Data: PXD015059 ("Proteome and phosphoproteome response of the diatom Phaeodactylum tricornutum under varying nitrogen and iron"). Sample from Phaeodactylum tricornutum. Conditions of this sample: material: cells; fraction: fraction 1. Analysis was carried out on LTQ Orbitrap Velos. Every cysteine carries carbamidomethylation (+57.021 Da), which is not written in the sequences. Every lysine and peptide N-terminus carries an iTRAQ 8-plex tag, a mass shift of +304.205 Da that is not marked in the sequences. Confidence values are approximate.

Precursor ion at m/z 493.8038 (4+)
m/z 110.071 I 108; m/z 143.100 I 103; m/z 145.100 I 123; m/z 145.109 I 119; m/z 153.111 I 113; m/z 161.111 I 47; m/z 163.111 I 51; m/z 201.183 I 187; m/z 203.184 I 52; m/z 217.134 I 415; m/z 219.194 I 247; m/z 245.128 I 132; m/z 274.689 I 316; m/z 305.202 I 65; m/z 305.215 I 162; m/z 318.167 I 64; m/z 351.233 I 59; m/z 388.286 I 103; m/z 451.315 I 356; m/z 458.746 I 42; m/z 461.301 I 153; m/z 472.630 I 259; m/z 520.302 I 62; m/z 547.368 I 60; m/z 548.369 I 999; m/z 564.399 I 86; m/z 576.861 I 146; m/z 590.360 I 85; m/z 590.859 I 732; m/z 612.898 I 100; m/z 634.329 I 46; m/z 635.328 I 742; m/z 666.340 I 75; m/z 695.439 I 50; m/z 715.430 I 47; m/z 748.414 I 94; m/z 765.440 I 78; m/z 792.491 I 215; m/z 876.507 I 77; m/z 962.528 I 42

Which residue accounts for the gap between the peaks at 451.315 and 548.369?
Observed 97.054, residue mass 97.053, matched to proline (P).

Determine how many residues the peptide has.
9 amino acid residues.

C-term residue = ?
Lysine, written K.

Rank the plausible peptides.
TNDIKPFPK
Assignment confidence: 0.99

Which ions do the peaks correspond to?
y1 (451.315), y2 (548.369), y2^2 (274.689), y3 (695.439), y4 (792.491), y5^2 (612.898), b2 (520.302), b3 (635.328), b4 (748.414), b5^2 (590.859), int. PF-28 (217.134), int. PF (245.128), whole tag (305.215)

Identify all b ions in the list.
b2, b3, b4 and b5.

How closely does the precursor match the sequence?
The m/z calculates to 493.8053, so the error is -3.1 ppm.

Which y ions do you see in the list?
y1, y2, y3, y4 and y5.